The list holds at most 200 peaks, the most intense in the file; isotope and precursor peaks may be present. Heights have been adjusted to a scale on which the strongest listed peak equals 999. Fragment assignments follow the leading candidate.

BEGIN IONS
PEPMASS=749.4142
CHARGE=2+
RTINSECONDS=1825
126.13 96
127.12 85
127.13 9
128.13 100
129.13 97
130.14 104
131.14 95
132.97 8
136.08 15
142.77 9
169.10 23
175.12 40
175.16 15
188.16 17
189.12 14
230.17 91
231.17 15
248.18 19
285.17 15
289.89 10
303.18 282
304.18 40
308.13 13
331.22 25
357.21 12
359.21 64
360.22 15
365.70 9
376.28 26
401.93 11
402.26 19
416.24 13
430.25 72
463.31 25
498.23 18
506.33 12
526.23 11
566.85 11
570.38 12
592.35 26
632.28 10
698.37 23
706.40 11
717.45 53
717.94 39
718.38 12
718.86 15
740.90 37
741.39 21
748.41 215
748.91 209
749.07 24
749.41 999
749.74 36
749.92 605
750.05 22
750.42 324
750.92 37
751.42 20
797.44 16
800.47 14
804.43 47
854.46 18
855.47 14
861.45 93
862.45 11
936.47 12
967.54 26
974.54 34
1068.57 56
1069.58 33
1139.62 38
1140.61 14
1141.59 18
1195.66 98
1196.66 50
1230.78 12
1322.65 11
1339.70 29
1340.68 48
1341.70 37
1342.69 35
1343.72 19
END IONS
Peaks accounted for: 175.12: y1; 303.18: y2; 800.47: y7; 1068.57: y10; 1139.62: y11; 359.21: b1; 430.25: b2; 698.37: b5; 797.44: b6; 854.46: b7; 967.54: b8; 1195.66: b10; 285.17: y2-18; 331.22: a1; 402.26: a2; 740.90: precursor-17(2+); 749.41: precursor(2+); 169.10: internal AP; 230.17: intact tag; 126.13: tag reporter; 127.12: tag reporter; 127.13: tag reporter; 128.13: tag reporter; 129.13: tag reporter; 130.14: tag reporter; 131.14: tag reporter; 231.17: intact tag iso1; 304.18: y2 iso1; 360.22: b1 iso1; 749.92: precursor(2+) iso1; 750.42: precursor(2+) iso2; 750.92: precursor(2+) iso3; 855.47: b7 iso1; 1069.58: y10 iso1; 1140.61: y11 iso1; 1196.66: b10 iso1
Proposed peptide: (tmt)-EAPGNVGLLDQR
ID confidence: 0.99
Modifications: a TMT 6/10/11-plex tag on the N-terminus
Theoretical neutral mass: 1496.8150 Da
Precursor error: -0.8 ppm
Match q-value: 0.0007
Source protein: Acetylcholinesterase (Ache, P21836)
Position in protein: 197-208
Species: Mus musculus
Neutral mass: 1496.814 Da

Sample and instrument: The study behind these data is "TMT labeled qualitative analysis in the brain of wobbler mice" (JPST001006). The biological material was derived from Mus musculus. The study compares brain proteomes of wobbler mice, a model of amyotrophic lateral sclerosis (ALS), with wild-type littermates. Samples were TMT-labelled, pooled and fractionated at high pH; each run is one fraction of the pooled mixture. Sample conditions: material: brain; tmt mix: wobbler and wild type; fraction: 5. Peptides were generated by digestion with trypsin. Spectra from Q Exactive.